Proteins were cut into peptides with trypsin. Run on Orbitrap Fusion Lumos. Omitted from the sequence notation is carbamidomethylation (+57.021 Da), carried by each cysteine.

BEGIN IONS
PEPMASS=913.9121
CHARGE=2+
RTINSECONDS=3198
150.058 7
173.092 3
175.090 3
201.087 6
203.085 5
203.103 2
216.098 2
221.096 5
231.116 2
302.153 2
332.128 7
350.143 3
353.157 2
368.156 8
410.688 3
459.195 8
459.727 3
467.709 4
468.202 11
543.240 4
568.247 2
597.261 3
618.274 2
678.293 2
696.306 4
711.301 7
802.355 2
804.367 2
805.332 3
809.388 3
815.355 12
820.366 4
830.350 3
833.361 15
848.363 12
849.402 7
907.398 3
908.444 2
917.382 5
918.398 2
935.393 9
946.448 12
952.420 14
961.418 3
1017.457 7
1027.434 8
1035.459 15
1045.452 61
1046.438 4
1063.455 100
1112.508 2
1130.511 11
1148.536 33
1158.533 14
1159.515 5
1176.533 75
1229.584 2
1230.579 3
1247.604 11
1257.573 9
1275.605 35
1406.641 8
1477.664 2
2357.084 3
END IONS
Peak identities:
  1063.455 b9
  1176.533 b10
  1045.452 b9-H2O
  1275.605 b11
  1148.536 a10
  1035.459 a9
  1158.533 b10-H2O
  848.363 b7
  468.202 b8^2
  1247.604 a11
  1257.573 b11-H2O
  935.393 b8
  368.156 b3
  1406.641 b12
  459.195 b8-H2O^2
  332.128 y3-H2O
  150.058 y1
  711.301 b6
  201.087 internal AE
  203.085 y2-H2O
  221.096 y2
  1159.515 b10-NH3
  917.382 b8-H2O
  1046.438 b9-NH3
  820.366 a7
  830.350 b7-H2O
  597.261 b5
  350.143 y3
  173.092 internal AE-CO
  907.398 a8
  1230.579 y11
  353.157 internal HSQ
  1477.664 b13
  216.098 internal SQ
  231.116 internal VM
  203.103 a2
  302.153 internal VMA
Putative IDs:
1. TEHTQNHSQIVMAEAM: very high
Modified residues: none
Precursor error: +0.5 ppm
Matched intensity: 78%
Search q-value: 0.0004
Protein match: Cytosol aminopeptidase (g.23098, A0A1B6G7K8)
Protein positions: 346-361
Neutral mass: 1825.810 Da
Termini: one end was not made by the enzyme
Residues the ladder does not order: T1-H3, T4-Q5